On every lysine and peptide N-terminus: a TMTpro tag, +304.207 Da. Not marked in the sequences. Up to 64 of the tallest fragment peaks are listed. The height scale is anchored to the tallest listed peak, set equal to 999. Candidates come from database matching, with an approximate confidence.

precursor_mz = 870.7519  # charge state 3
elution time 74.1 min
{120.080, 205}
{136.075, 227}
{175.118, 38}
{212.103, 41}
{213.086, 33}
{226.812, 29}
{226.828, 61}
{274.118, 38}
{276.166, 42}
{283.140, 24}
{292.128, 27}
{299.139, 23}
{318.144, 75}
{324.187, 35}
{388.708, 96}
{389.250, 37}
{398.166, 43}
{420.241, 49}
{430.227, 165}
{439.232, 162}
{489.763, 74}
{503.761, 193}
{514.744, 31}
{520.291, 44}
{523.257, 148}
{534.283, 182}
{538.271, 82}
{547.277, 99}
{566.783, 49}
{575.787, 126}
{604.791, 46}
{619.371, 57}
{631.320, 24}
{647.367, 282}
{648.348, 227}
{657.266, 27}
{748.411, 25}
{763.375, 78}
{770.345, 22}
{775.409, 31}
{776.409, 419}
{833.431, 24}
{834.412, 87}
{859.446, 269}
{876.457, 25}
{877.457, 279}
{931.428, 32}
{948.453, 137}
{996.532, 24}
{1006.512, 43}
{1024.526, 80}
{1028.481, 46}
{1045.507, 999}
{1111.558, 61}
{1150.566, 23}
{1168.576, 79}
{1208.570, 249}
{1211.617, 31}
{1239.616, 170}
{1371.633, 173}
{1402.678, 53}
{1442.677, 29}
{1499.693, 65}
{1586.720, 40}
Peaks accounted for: y1 175.118 | y2 276.166 | y3 389.250 | y4 520.291 | y5 648.348 | y6 763.375 | y7 834.412 | y8 948.453 | y9 1045.507 | y9^2 523.257 | y10 1208.570 | y10^2 604.791 | y11 1371.633 | y12 1442.677 | y13 1499.693 | y14 1586.720 | b1 420.241 | b2 534.283 | b3 647.367 | b4 776.409 | b5 877.457 | b6 1024.526 | b7 1111.558 | b8 1168.576 | b9 1239.616 | b10 1402.678 | y5-NH3 631.320 | y8-NH3 931.428 | y9-NH3 1028.481 | y9-NH3^2 514.744 | b5-H2O 859.446 | b6-H2O 1006.512 | b8-H2O 1150.566 | a3 619.371 | a4 748.411 | a6 996.532 | a9 1211.617 | internal-PN 212.103 | internal-FSG-H2O 274.118 | internal-PNA 283.140 | internal-FSG 292.128 | internal-PNAD 398.166 | internal-PNADQM 657.266 | immonium F 120.080 | immonium Y 136.075
Candidate: DNIETFSGAYYPNADQMITR 99%
Modifications: only the fixed ones
Mass error: -2.1 ppm
Intensity explained: 79%
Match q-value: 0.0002
From protein: General secretion pathway protein D (gspD, Q6MMM9)
Protein positions: 183-202
Organism: Bdellovibrio bacteriovorus
Neutral mass: 2609.234 Da
Order not shown by the fragments: none

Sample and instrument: The analysed material came from Bdellovibrio bacteriovorus HD100. Conditions of this sample: strain: HD100 and K-12 MG1655; material: cell pellet; genotype: wild type; medium: Ca/HEPES buffer. The proteins had been digested by trypsin. Spectrometer: Orbitrap Fusion Lumos.